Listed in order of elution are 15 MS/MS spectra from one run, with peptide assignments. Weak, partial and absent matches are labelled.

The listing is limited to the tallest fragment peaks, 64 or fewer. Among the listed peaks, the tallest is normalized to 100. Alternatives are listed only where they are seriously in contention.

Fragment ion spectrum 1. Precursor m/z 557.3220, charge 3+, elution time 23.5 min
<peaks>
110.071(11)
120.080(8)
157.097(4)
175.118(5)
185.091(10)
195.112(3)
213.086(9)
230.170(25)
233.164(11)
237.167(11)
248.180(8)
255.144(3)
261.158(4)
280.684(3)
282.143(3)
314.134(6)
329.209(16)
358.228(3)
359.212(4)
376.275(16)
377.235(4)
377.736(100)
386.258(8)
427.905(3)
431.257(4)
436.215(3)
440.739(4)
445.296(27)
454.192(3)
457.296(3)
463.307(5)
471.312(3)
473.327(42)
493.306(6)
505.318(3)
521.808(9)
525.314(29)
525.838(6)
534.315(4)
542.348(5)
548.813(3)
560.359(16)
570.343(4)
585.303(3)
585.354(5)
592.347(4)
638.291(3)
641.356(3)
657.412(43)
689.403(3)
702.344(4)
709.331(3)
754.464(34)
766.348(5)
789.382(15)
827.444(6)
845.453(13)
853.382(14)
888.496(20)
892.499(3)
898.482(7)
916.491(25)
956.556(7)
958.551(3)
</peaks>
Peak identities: 376.275 [y(1) +K[TMT6plex]]; 473.327 [y(2) +P]; 237.167 [y(2)++]; 560.359 [y(3) +S]; 280.684 [y(3)++]; 657.412 [y(4) +P]; 329.209 [y(4)++]; 754.464 [y(5) +P]; 377.736 [y(5)++]; 445.296 [b(2) +SK[TMT6plex]]; 542.348 [b(3) +P]; 845.453 [b(6) +DTS]; 916.491 [b(7) +A]; 827.444 [b(6)-H2O]; 898.482 [b(7)-H2O]; 888.496 [a(7)]; 157.097 [int(PS-CO)]; 185.091 [int(PS)]; 195.112 [int(PP)]; 213.086 [int(PD)]; 282.143 [int(PPS)]; 314.134 [int(PDT)]; 570.343 [int(K[TMT6plex]PD)]; 230.170 [tag ion]
Interpretation: SK[TMT6plex]PDTSAPPSPK[TMT6plex] (99%)

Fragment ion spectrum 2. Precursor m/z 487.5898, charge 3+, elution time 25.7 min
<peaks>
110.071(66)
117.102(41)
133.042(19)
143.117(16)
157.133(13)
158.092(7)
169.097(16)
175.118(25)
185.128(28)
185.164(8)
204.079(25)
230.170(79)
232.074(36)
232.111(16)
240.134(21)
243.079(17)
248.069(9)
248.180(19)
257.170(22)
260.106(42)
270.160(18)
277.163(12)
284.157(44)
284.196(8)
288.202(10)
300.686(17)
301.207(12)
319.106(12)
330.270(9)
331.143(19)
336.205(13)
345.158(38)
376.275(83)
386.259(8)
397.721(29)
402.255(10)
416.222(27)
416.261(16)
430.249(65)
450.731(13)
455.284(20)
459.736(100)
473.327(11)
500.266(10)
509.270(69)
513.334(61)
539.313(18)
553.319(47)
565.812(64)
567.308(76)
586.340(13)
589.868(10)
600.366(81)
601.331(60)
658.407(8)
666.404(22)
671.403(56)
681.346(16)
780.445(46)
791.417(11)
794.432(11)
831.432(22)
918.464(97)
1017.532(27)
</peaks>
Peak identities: 376.275 [y(1) +K[TMT6plex]]; 513.334 [y(2) +H]; 257.170 [y(2)++]; 600.366 [y(3) +S]; 300.686 [y(3)++]; 671.403 [y(4) +A]; 336.205 [y(4)++]; 831.432 [y(5) +C[Carbamidomethyl]]; 416.222 [y(5)++]; 918.464 [y(6) +S]; 459.736 [y(6)++]; 1017.532 [y(7) +V]; 509.270 [y(7)++]; 565.812 [y(8)++ +L]; 601.331 [y(9)++ +A]; 681.346 [y(10)++ +C[Carbamidomethyl]]; 260.106 [b(2) +VC[Carbamidomethyl]]; 331.143 [b(3) +A]; 450.731 [y(6)-H2O++]; 500.266 [y(7)-H2O++]; 232.111 [a(2)]; 157.133 [int(AL-CO)]; 185.128 [int(AL)]; 204.079 [int(C[Carbamidomethyl]A-CO)]; 232.074 [int(C[Carbamidomethyl]A)]; 248.069 [int(SC[Carbamidomethyl])]; 284.196 [int(ALV)]; 319.106 [int(SC[Carbamidomethyl]A)]; 345.158 [int(C[Carbamidomethyl]AL)]; 110.071 [H immonium]; 133.042 [C(cam) immonium]; 230.170 [tag ion]
Interpretation: VC[Carbamidomethyl]ALVSC[Carbamidomethyl]ASHK[TMT6plex] (99%)

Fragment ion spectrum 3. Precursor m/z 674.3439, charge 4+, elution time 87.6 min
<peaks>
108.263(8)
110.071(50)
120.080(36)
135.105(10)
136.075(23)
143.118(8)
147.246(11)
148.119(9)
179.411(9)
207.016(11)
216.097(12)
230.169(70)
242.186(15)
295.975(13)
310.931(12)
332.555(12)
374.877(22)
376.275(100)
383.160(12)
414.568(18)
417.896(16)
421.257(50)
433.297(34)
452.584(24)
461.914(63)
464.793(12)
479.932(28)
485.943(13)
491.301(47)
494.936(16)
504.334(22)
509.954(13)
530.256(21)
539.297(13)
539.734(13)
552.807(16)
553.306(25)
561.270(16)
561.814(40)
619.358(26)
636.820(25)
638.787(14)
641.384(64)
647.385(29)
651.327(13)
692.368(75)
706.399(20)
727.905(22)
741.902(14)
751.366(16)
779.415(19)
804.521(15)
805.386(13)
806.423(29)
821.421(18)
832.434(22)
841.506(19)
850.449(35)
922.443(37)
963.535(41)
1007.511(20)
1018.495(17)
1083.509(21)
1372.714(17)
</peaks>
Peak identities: 376.275 [y(1) +K[TMT6plex]]; 491.301 [y(2) +D]; 619.358 [y(3) +Q]; 821.421 [y(5) +DS]; 1083.509 [y(7) +FD]; 841.506 [b(5)]; 421.257 [b(5)++]; 561.814 [b(8)++ +GHS]; 374.877 [b(8)+++]; 692.368 [b(10)++ +FN]; 461.914 [b(10)+++]; 741.902 [b(11)++ +V]; 494.936 [b(11)+++]; 806.423 [b(12)++ +E]; 552.807 [b(8)-H2O++]; 216.097 [int(SQ)]; 110.071 [H immonium]; 120.080 [F immonium]; 230.169 [tag ion]
Interpretation: [TMT6plex]-RIINN[Deamidated]GHSFNVEFDDSQDK[TMT6plex] (90%); else [TMT6plex]-RIIN[Deamidated]NGHSFNVEFDDSQDK[TMT6plex] (5%)

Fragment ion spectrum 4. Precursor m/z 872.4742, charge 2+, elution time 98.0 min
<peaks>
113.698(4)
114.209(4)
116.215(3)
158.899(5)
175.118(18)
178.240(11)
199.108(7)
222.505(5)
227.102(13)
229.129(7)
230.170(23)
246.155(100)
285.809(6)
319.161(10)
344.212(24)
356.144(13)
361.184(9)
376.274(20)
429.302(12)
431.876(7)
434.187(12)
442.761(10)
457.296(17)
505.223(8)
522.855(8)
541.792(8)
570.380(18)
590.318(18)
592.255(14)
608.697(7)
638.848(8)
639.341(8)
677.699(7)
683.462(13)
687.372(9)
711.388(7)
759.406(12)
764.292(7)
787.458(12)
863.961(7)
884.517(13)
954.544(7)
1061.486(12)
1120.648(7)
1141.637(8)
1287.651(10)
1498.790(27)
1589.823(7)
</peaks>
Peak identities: 175.118 [y(1) +R]; 246.155 [y(2) +A]; 361.184 [y(3) +N[Deamidated]]; 1061.486 [y(9)]; 1287.651 [y(11) +LL]; 344.212 [b(1) +[TMT6plex]-N]; 457.296 [b(2) +I]; 570.380 [b(3) +L]; 683.462 [b(4) +L]; 1141.637 [b(8)]; 1498.790 [b(11) +LEN[Deamidated]]; 229.129 [y(2)-NH3]; 429.302 [a(2)]; 863.961 [parent-NH3++]; 230.170 [tag ion]
Interpretation: [TMT6plex]-NILLSNEQLEN[Deamidated]AR (99%)

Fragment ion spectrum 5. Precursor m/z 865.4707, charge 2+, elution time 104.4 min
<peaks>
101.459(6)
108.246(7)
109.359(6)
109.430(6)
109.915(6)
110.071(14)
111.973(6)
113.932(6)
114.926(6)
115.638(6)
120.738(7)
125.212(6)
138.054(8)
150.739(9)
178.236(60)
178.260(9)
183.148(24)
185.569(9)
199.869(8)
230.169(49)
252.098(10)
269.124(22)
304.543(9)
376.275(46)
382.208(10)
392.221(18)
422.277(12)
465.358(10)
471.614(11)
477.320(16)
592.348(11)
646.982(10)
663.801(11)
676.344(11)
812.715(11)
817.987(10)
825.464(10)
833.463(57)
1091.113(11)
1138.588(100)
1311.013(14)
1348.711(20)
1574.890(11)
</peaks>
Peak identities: 376.275 [y(1) +K[TMT6plex]]; 477.320 [y(2) +T]; 825.464 [y(6)]; 1138.588 [y(9) +PSE]; 1348.711 [y(11) +PI]; 269.124 [b(3) +NGP]; 382.208 [b(4) +L]; 592.348 [b(6) +PI]; 252.098 [b(3)-NH3]; 230.169 [tag ion]
Interpretation: NGPLPIPSEGSGFTK[TMT6plex] (85%)

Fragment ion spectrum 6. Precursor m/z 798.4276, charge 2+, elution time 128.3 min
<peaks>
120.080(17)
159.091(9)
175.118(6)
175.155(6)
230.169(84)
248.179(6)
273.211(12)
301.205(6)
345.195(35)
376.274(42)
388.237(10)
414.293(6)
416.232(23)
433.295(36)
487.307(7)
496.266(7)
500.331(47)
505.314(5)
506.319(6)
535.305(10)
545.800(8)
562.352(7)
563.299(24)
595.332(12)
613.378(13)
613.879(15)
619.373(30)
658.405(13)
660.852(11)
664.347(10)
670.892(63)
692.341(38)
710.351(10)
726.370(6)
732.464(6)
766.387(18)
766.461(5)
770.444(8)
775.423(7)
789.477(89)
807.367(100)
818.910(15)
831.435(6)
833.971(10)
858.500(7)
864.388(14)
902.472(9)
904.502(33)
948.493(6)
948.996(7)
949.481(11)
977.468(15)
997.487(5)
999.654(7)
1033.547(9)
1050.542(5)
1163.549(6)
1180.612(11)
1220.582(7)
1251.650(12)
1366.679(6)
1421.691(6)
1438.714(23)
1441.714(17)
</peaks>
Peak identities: 376.274 [y(1) +K[TMT6plex]]; 433.295 [y(2) +G]; 619.373 [y(3) +W]; 789.477 [y(5) +GL]; 904.502 [y(6) +N[Deamidated]]; 1033.547 [y(7) +E]; 1180.612 [y(8) +F]; 1251.650 [y(9) +A]; 345.195 [b(1) +[TMT6plex]-D]; 416.232 [b(2) +A]; 563.299 [b(3) +F]; 692.341 [b(4) +E]; 807.367 [b(5) +N[Deamidated]]; 864.388 [b(6) +G]; 977.468 [b(7) +L]; 1163.549 [b(8) +W]; 1220.582 [b(9) +G]; 388.237 [a(2)]; 535.305 [a(3)]; 664.347 [a(4)]; 949.481 [a(7)]; 120.080 [F immonium]; 159.091 [W immonium]; 230.169 [tag ion]
Interpretation: [TMT6plex]-DAFEN[Deamidated]GLWGK[TMT6plex] (99%)

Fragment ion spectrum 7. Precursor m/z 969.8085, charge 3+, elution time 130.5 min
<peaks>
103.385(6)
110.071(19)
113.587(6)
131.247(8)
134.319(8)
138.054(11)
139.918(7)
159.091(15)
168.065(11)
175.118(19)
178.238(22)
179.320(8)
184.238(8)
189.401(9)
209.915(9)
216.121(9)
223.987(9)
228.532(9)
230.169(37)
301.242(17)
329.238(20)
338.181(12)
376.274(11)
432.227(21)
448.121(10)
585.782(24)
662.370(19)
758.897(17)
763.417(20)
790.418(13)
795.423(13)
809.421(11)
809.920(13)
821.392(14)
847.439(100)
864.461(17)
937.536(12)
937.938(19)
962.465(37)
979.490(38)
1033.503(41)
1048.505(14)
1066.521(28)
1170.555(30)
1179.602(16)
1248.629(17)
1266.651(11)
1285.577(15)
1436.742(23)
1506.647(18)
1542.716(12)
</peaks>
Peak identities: 175.118 [y(1) +R]; 338.181 [y(2) +Y]; 790.418 [y(6)]; 847.439 [y(7) +G]; 962.465 [y(8) +D]; 1033.503 [y(9) +A]; 1170.555 [y(10) +H]; 585.782 [y(10)++]; 1285.577 [y(11) +D]; 1542.716 [y(13) +AW]; 821.392 [y(14)++ +V]; 329.238 [b(1) +[TMT6plex]-V]; 662.370 [b(4) +FGE]; 763.417 [b(5) +T]; 864.461 [b(6) +T]; 979.490 [b(7) +N[Deamidated]]; 1066.521 [b(8) +S]; 1179.602 [b(9) +L]; 1266.651 [b(10) +S]; 1436.742 [b(12) +VA]; 1048.505 [b(8)-H2O]; 1248.629 [b(10)-H2O]; 301.242 [a(1)]; 110.071 [H immonium]; 159.091 [W immonium]; 230.169 [tag ion]
Interpretation: [TMT6plex]-VFGETTN[Deamidated]SLSVAWDHADGPVQQYR (99%)

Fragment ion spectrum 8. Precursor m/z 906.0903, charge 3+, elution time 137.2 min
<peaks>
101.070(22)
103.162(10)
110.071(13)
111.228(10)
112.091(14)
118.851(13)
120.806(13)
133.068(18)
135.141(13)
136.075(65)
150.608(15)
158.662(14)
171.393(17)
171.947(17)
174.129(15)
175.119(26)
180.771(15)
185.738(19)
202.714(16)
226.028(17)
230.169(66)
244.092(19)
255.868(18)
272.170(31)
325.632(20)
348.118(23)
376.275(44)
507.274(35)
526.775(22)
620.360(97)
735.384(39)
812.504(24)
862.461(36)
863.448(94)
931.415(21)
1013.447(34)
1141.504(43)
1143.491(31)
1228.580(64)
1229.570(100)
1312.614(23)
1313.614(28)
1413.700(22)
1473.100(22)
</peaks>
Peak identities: 175.119 [y(1) +R]; 272.170 [y(2) +P]; 507.274 [b(2) +[TMT6plex]-NY]; 620.360 [b(3) +I]; 735.384 [b(4) +N[Deamidated]]; 863.448 [b(5) +Q]; 1228.580 [b(8) +YSD]; 1013.447 [y(8)-CH4SO]; 1141.504 [y(9)-CH4SO]; 101.070 [Q immonium]; 110.071 [H immonium]; 136.075 [Y immonium]; 230.169 [tag ion]
Interpretation: [TMT6plex]-NYIN[Deamidated]QYSDIAVQMMM[Oxidation]HMQPR (25%); else [TMT6plex]-NYIN[Deamidated]QYSDIAVQMMMHM[Oxidation]QPR (20%); else [TMT6plex]-NYIN[Deamidated]QYSDIAVQMM[Oxidation]MHMQPR (20%); else [TMT6plex]-NYIN[Deamidated]QYSDIAVQM[Oxidation]MMHMQPR (15%)

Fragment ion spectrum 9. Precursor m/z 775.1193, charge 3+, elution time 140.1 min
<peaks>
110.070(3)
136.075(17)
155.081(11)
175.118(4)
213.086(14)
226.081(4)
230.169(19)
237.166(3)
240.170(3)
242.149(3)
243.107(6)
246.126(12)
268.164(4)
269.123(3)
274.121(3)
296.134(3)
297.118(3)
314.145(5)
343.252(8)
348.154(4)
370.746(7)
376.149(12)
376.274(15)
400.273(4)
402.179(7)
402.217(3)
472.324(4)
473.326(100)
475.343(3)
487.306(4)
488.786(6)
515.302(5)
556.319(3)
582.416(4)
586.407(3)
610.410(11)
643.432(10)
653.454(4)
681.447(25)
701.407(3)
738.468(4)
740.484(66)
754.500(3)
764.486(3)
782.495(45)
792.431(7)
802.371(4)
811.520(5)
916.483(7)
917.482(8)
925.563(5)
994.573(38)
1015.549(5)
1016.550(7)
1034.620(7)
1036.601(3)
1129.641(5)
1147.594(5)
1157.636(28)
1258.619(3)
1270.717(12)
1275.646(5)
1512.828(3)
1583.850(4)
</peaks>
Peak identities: 376.274 [y(1) +K[TMT6plex]]; 586.407 [y(3) +PL]; 1034.620 [y(7)]; 740.484 [b(5)]; 811.520 [b(6) +A]; 701.407 [b(11)++]; 917.482 [b(15)++]; 1270.717 [b(10)-H2O]; 376.149 [int(DYP)]; 136.075 [Y immonium]; 230.169 [tag ion]
Interpretation: [TMT6plex]-VQGILAM[Oxidation]SRSLGDYPLK[TMT6plex] with an M+1 precursor (20%); else [TMT6plex]-LLPGNEYIFRVMAVNK[TMT6plex] with an M+1 precursor (20%)

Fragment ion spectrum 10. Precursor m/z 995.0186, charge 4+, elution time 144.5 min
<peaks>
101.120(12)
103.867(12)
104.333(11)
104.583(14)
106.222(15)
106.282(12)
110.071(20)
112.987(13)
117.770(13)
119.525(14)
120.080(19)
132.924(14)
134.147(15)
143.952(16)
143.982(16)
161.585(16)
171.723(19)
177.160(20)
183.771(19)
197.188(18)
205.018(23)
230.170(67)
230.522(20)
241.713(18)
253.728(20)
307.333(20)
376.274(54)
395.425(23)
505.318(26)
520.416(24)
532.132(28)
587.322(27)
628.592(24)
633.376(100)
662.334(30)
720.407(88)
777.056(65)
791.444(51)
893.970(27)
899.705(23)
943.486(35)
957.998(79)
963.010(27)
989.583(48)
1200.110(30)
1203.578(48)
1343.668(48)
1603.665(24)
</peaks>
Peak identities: 376.274 [y(1) +K[TMT6plex]]; 505.318 [y(2) +E]; 633.376 [y(4) +GA]; 720.407 [y(5) +S]; 791.444 [y(6) +A]; 989.583 [y(8) +VV]; 587.322 [b(3) +[TMT6plex]-EVE]; 943.486 [b(6) +LNE]; 1203.578 [b(8) +ME]; 893.970 [b(11)++ +PEK[TMT6plex]]; 957.998 [b(12)++ +Q]; 1200.110 [b(17)++]; 230.170 [tag ion]
Interpretation: [TMT6plex]-EVELNEMEPEK[TMT6plex]QPMNAASGAAMAVVVASGAEK[TMT6plex] with an M+2 precursor (90%)

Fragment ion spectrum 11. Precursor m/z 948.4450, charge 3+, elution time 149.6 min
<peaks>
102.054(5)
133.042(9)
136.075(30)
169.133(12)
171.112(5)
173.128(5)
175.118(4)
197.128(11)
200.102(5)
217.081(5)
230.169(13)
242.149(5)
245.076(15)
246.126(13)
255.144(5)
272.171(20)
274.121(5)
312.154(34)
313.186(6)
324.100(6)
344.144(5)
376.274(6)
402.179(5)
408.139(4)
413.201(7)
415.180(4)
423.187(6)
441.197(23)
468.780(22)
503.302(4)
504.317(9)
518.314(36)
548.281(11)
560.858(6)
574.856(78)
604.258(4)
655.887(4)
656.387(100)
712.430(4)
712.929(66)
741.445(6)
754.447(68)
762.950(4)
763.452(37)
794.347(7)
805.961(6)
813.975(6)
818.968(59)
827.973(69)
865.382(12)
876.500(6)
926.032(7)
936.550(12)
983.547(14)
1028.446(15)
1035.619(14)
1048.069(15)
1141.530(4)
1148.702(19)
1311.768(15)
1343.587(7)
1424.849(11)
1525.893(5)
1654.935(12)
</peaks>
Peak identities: 175.118 [y(1) +R]; 272.171 [y(2) +P]; 548.281 [y(4) +FE]; 794.347 [y(6) +MD]; 865.382 [y(7) +A]; 1028.446 [y(8) +Y]; 1141.530 [y(9) +L]; 1343.587 [y(11) +SD]; 171.112 [b(2) +VA]; 255.144 [y(2)-NH3]; 102.054 [E immonium]; 133.042 [C(cam) immonium]; 136.075 [Y immonium]
Interpretation: VAVDELGAQGC[Carbamidomethyl]TVTVSDLYAMDFEPR (90%)

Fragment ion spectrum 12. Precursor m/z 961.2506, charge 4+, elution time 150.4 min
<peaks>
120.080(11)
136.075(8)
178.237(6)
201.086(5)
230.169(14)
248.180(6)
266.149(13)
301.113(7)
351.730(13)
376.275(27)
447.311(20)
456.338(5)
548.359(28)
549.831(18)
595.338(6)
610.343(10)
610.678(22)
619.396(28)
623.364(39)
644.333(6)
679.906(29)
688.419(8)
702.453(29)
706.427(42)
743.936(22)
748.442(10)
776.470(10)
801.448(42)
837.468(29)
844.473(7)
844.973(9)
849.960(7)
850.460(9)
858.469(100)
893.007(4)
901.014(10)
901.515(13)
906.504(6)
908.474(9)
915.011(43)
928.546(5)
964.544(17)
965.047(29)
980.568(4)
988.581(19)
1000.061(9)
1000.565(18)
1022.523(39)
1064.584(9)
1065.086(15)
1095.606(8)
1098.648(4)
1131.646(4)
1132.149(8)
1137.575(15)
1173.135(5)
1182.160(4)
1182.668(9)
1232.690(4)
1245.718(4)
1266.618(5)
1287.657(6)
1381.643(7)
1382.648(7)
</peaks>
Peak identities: 376.275 [y(1) +K[TMT6plex]]; 447.311 [y(2) +A]; 548.359 [y(3) +T]; 619.396 [y(4) +A]; 706.427 [y(5) +S]; 837.468 [y(6) +M]; 1137.575 [y(9) +N[Deamidated]GQ]; 1266.618 [y(10) +E]; 1381.643 [y(11) +D]; 702.453 [b(2) +[TMT6plex]-K[TMT6plex]D]; 351.730 [b(2)++]; 928.546 [b(4) +PE]; 1098.648 [b(6) +GL]; 549.831 [b(6)++]; 1245.718 [b(7) +F]; 623.364 [b(7)++]; 679.906 [b(8)++ +L]; 743.936 [b(9)++ +Q]; 801.448 [b(10)++ +D]; 858.469 [b(11)++ +N]; 915.011 [b(12)++ +I]; 964.544 [b(13)++ +V]; 1000.061 [b(14)++ +A]; 1064.584 [b(15)++ +E]; 688.419 [y(5)-H2O]; 849.960 [b(11)-NH3++]; 906.504 [b(12)-NH3++]; 201.086 [int(AE)]; 301.113 [int(N[Deamidated]GQ)]; 120.080 [F immonium]; 230.169 [tag ion]; 850.460 [b(11)-NH3++ M+1]; 965.047 [b(13)++ M+1]; 1000.565 [b(14)++ M+1]; 1065.086 [b(15)++ M+1]; 1382.648 [y(11) M+1]
Interpretation: [TMT6plex]-K[TMT6plex]DPEGLFLQDNIVAEFSVDEN[Deamidated]GQMSATAK[TMT6plex] (95%)

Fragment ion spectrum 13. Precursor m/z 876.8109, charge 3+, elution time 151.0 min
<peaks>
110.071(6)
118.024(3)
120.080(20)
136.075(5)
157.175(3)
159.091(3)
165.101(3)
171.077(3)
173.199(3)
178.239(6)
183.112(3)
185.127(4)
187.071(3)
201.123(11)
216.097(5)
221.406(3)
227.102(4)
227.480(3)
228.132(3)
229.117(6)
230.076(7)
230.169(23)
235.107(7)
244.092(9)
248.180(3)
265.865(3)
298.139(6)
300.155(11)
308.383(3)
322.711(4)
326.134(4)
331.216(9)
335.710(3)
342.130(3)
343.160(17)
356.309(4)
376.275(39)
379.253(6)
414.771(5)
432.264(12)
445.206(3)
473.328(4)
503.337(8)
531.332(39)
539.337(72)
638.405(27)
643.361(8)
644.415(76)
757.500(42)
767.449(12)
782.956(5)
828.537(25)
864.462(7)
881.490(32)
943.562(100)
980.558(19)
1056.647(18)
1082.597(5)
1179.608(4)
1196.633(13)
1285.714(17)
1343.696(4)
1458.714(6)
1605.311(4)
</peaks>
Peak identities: 376.275 [y(1) +K[TMT6plex]]; 539.337 [y(2) +Y]; 638.405 [y(3) +V]; 767.449 [y(4) +E]; 881.490 [y(5) +N]; 980.558 [y(6) +V]; 1196.633 [y(8) +N[Deamidated]T]; 1343.696 [y(9) +F]; 1458.714 [y(10) +D]; 331.216 [b(1) +[TMT6plex]-T]; 432.264 [b(2) +T]; 531.332 [b(3) +V]; 644.415 [b(4) +L]; 757.500 [b(5) +L]; 828.537 [b(6) +A]; 943.562 [b(7) +D]; 1056.647 [b(8) +I]; 1285.714 [b(10) +ND]; 864.462 [y(5)-NH3]; 1179.608 [y(8)-NH3]; 503.337 [a(3)]; 183.112 [int(TV-H2O)]; 185.127 [int(LA)]; 187.071 [int(AD)]; 201.123 [int(TV)]; 216.097 [int(NE-CO)]; 228.132 [int(IN)]; 229.117 [int(DI)]; 230.076 [int(ND)]; 244.092 [int(NE)]; 300.155 [int(LAD)]; 343.160 [int(DIN)]; 120.080 [F immonium]; 136.075 [Y immonium]; 230.169 [tag ion]
Interpretation: [TMT6plex]-TTVLLADINDFN[Deamidated]TVNEVYK[TMT6plex] (65%)

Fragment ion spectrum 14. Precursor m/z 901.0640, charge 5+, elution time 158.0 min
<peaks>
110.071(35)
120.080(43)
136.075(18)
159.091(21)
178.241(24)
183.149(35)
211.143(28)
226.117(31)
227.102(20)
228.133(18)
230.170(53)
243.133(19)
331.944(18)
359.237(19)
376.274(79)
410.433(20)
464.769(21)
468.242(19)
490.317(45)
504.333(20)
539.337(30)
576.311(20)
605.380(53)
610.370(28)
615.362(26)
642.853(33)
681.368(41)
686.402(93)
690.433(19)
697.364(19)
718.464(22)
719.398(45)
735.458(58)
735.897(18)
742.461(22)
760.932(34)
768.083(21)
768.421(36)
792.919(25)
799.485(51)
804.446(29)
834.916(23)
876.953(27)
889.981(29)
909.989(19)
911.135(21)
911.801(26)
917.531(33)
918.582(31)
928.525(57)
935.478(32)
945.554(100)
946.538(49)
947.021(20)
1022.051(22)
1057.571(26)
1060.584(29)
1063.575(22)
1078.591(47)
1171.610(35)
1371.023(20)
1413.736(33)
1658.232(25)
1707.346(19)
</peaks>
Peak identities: 376.274 [y(1) +K[TMT6plex]]; 490.317 [y(2) +N]; 690.433 [y(4) +SI]; 945.554 [y(7) +PSA]; 1060.584 [y(8) +D]; 760.932 [y(12)++]; 804.446 [y(13)++ +S]; 947.021 [y(16)++ +LN[Deamidated]G]; 615.362 [b(4)]; 686.402 [b(5) +A]; 799.485 [b(6) +I]; 928.525 [b(7) +E]; 1057.571 [b(8) +E]; 1171.610 [b(9) +N]; 1413.736 [b(11) +LE]; 464.769 [y(7)-NH3++]; 576.311 [int(PLLHD)]; 110.071 [H immonium]; 159.091 [W immonium]; 230.170 [tag ion]
Interpretation: [TMT6plex]-GISQAIEENLEPWPQAWDDSLLN[Deamidated]GSPLLHDPSASINK[TMT6plex] (65%); else [TMT6plex]-GISQAIEENLEPWPQ[Deamidated]AWDDSLLNGSPLLHDPSASINK[TMT6plex] (20%)

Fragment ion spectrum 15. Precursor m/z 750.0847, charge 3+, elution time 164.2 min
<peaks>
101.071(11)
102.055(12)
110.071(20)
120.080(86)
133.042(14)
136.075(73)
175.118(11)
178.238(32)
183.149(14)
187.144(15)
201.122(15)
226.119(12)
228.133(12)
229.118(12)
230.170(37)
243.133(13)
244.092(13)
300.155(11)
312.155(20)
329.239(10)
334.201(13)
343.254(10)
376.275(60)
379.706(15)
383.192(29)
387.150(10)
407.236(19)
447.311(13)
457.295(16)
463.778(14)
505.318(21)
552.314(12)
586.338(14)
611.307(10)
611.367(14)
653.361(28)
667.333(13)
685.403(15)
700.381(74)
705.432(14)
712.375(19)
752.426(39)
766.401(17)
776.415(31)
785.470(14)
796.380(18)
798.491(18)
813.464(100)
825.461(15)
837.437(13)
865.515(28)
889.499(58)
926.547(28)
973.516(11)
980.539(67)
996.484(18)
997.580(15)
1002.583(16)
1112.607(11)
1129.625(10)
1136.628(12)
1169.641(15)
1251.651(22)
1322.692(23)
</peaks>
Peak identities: 175.118 [y(1) +R]; 552.314 [y(4) +YIT]; 653.361 [y(5) +T]; 752.426 [y(6) +V]; 865.515 [y(7) +L]; 980.539 [y(8) +D]; 1136.628 [y(10) +GV]; 1251.651 [y(11) +N[Deamidated]]; 1322.692 [y(12) +A]; 329.239 [b(1) +[TMT6plex]-V]; 457.295 [b(2) +Q]; 586.338 [b(3) +E]; 700.381 [b(4) +N]; 813.464 [b(5) +L]; 926.547 [b(6) +L]; 997.580 [b(7) +A]; 1112.607 [b(8) +N[Deamidated]]; 1169.641 [b(9) +G]; 785.470 [a(5)]; 201.122 [int(VT)]; 228.133 [int(NL)]; 229.118 [int(DL)]; 244.092 [int(EN)]; 300.155 [int(LAN[Deamidated])]; 387.150 [int(N[Deamidated]GVD)]; 101.071 [Q immonium]; 102.055 [E immonium]; 136.075 [Y immonium]; 230.170 [tag ion]
Interpretation: [TMT6plex]-VQENLLAN[Deamidated]GVDLVTYITR (99%)

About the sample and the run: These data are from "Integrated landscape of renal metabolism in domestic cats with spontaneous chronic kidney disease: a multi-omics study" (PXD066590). The material is from Felis catus. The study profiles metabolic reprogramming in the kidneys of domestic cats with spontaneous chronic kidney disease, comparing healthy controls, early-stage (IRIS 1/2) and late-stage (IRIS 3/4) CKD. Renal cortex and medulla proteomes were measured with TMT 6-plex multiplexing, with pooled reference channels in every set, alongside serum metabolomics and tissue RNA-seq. The digesting enzyme was trypsin. Note that the instrument was Orbitrap Fusion Lumos.